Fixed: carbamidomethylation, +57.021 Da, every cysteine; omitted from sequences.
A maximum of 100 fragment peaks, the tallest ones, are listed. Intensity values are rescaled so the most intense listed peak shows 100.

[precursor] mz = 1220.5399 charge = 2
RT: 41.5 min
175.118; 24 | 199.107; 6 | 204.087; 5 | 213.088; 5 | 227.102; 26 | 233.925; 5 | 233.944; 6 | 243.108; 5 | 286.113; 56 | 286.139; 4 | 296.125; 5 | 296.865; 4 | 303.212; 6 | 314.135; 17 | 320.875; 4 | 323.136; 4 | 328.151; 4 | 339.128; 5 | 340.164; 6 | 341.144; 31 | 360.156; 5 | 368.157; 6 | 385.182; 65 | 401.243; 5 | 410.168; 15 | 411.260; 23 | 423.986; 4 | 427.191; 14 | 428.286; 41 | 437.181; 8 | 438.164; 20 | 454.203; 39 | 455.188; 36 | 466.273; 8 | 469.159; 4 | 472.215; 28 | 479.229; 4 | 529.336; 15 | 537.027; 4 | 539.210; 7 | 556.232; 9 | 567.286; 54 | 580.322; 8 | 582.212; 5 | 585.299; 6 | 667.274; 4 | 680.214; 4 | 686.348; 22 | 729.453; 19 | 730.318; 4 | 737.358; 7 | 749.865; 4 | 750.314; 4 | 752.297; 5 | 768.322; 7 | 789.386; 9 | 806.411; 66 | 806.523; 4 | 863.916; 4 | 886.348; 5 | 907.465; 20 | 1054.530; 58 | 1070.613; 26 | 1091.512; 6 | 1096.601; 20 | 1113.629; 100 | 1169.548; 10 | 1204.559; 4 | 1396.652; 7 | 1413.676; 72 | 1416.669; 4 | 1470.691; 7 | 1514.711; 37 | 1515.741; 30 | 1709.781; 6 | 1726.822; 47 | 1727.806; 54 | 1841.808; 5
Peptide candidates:
1) [Carbamyl]-DTPENNPDTPFDFTPENYKR, confident
Modifications: carbamylation on the N-terminus
Chemical formula: C106H150N28O39
Theoretical neutral mass: 2439.0615 Da
Mass error: +1.5 ppm
Share of listed intensity explained: 38%
Bonds covered: 11 of 19
Source protein: NADH dehydrogenase [ubiquinone] flavoprotein 2, mitochondrial (NDUFV2, P19404)
Location: 43-62
Organism: Homo sapiens
Precursor neutral mass: 2439.065 Da
Order taken from the database: D1-N6, P7-D8, P10-F11, P15-E16
Fragment matches: 175.118 (y1) | 303.212 (y2) | 466.273 (y3) | 580.322 (y4) | 806.411 (y6) | 907.465 (y7) | 1054.530 (y8) | 1169.548 (y9) | 1413.676 (y11) | 1514.711 (y12) | 1726.822 (y14) | 863.916 (y14++) | 789.386 (y6-NH3) | 1396.652 (y11-NH3) | 1709.781 (y14-NH3) | 339.128 (b3-H2O) | 582.212 (b5-H2O) | 296.125 (PDT-H2O internal) | 314.135 (PDT internal) | 323.136 (PEN-H2O internal) | 328.151 (TPE internal) | 341.144 (PEN internal) | 360.156 (PFD internal) | 410.168 (FDF internal) | 455.188 (PENN internal)

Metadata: The analysed material came from Homo sapiens. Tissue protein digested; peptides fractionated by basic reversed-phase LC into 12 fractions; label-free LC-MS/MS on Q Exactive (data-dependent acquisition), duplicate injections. The sample: material: lung tissue; clinical group: lung squamous cell carcinoma tumor; method: label-free LC-MS/MS, Q Exactive, basic reversed-phase fractionation; fraction: bRPLC fraction 08. Enzyme used for proteolysis: trypsin. Fragmented by HCD.